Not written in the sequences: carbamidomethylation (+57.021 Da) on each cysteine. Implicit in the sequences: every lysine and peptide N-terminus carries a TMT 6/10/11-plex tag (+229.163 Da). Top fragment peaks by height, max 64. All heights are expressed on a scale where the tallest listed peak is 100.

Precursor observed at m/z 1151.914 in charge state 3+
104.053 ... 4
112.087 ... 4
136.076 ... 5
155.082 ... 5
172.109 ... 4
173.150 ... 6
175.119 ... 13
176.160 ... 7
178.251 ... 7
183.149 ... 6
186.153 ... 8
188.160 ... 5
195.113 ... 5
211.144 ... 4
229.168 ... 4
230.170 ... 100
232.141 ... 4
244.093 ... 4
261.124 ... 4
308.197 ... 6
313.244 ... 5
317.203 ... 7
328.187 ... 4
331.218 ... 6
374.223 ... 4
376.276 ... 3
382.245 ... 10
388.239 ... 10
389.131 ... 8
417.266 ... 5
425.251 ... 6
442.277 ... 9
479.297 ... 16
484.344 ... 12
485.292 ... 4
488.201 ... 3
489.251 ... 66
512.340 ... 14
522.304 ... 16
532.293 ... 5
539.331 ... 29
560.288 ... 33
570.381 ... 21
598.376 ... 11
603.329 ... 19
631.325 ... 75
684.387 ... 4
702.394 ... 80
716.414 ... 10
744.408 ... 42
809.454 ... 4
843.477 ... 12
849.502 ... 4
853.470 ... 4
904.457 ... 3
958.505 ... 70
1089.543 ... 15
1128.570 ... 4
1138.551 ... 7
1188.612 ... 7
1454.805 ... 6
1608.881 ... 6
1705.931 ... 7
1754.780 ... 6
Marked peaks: 175.119 y1; 232.141 y2; 442.277 y4; 539.331 y5; 702.394 y6; 904.457 y8; 1138.551 y10; 1754.780 y15; 317.203 b1; 374.223 b2; 489.251 b3; 560.288 b4; 631.325 b5; 744.408 b6; 843.477 b7; 958.505 b8; 1089.543 b9; 1188.612 b10; 425.251 y4-NH3; 522.304 y5-NH3; 532.293 a4; 603.329 a5; 716.414 a6; 155.082 int(PG); 183.149 int(PL-CO); 195.113 int(PP); 211.144 int(PL); 244.093 int(GDA); 261.124 int(YP); 308.197 int(PPL); 328.187 int(IVD); 389.131 int(PMC); 488.201 int(PMCV); 512.340 int(PGK); 104.053 Imm-M; 112.087 Imm-R-NH3; 136.076 Imm-Y; 230.170 tag ion
First choice: SGDAAIVDMVPGKPMCVESFSDYPPLGR, almost certain, 99%
Mods: only the fixed ones; Molecular formula: C146[13C]8H243N35[15N]2O46S3; Matched intensity: 80%; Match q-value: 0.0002; Neutral mass: 3452.720 Da

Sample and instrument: Sample from Homo sapiens. Conditions of this sample: material: secretome (cell culture supernatant). The protease used was trypsin. Instrument = Q Exactive.